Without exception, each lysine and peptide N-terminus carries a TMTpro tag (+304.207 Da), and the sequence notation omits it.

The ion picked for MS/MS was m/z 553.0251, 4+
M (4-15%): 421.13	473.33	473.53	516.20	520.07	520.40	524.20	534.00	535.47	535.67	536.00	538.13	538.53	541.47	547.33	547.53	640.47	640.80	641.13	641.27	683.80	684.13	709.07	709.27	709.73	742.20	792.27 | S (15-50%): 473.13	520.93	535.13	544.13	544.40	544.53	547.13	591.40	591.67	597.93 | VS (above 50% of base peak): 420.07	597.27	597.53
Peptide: DWGEHNQRLEEHQAR [0.90]
Chemical formula: C87[13C]7H142N30[15N]2O30
Monoisotopic mass: 2208.0745 Da
Error: -1.5 ppm
Explained intensity: 17%
Bond coverage: 5 of 14
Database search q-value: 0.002
Protein match: Scaffold attachment factor B2 (SAFB2, Q14151)
Location: 846-860
Residues whose order the peaks leave open: W2-E4, N6-Q7, R8-E10, E11-R15
Explained peaks:
* 640.47 = y5+
* 520.07 = y8++
* 641.13 = y10++
* 709.73 = y11++
* 597.53 = y14+++

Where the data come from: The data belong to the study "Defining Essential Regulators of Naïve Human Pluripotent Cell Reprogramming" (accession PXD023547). In terms of species, the sample is from Homo sapiens. Dual cross-linking (DSG, formaldehyde), feeder depletion, nuclear chromatin sonication, anti-PCGF3+5 immunoprecipitation, on-bead trypsin digestion, TMT 16-plex labelling (qPLEX-RIME), Orbitrap Fusion Lumos LC-MS/MS; processed in Proteome Discoverer. The sample: material: pluripotent stem cell chromatin; extract: anti-PCGF3+5 chromatin immunoprecipitation (RIME). The peptides come from proteins digested with trypsin. MS instrument: Orbitrap Fusion Lumos | fragmentation: CID. MS2 resolution: low (0.5 m/z tolerance).